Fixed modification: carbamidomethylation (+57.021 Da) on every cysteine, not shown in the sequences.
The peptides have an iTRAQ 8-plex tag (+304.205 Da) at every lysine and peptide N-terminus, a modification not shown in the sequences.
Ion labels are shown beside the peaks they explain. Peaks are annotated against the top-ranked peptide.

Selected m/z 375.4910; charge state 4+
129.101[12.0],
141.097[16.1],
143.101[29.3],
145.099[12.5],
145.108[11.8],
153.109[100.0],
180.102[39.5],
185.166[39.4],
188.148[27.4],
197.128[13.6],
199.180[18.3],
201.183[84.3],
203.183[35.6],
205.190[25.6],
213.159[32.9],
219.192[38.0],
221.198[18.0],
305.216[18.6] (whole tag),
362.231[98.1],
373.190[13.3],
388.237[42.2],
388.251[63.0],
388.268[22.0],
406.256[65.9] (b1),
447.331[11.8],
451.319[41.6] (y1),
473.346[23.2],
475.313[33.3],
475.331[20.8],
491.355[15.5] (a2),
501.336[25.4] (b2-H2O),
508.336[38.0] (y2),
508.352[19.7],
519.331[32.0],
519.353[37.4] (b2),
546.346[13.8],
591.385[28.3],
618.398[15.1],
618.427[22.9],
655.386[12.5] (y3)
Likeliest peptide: TLVLLM(ox)GK 0.70; TLYPVIGK 0.25

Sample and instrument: Origin (species): Felis catus. Conditions of this sample: time: 7 days post-infection. The peptides result from digestion with trypsin. Instrument | TripleTOF 5600.